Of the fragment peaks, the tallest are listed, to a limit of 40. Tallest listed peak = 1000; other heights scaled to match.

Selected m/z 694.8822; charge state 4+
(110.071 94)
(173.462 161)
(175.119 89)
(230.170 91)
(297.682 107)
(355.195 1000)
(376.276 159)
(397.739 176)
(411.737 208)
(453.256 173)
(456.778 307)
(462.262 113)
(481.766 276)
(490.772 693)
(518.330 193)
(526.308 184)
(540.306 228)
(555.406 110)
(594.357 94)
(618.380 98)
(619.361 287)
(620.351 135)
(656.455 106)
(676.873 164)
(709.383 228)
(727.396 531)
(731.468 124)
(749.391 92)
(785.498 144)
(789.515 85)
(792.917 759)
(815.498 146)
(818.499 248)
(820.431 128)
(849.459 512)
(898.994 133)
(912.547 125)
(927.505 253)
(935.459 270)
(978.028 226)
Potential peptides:
1. [TMT6plex]-NLHN[Deamidated]ITGVLMTDSDFVSAVK[TMT6plex]R (confidence 0.99)
PTMs: a TMT 6/10/11-plex tag on the N-terminus, deamidation on N4 and a TMT 6/10/11-plex tag on K20 | Precursor mass error: +0.1 ppm | Intensity explained: 71% | Backbone bonds with an ion: 13 of 20 | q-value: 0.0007 | Taxon: Homo sapiens | Observed mass: 2775.500 Da
Fragment assignments: b4++ at 355.20, y12++ at 792.92, b7++ at 490.77, y11++ at 727.40, y13++ at 849.46, y9++ at 619.36, b7-H2O++ at 481.77, y15++ at 927.51, b4 at 709.38, b8++ at 540.31, y16++ at 978.03, b5++ at 411.74, y7++ at 518.33, b6-H2O++ at 453.26, y10++ at 676.87, y14++ at 898.99, b6++ at 462.26, b3++ at 297.68, immonium H at 110.07, b3 at 594.36, intact tag at 230.17, y1 at 175.12, y5 at 789.52

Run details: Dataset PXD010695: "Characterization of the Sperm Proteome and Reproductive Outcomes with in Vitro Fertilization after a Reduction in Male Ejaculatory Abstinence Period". Organism of origin: Homo sapiens. Conditions of this sample: material: sperm from semen; clinical group: normal. The protease used was trypsin. Acquisition details: instrument Orbitrap Fusion, fragmentation HCD.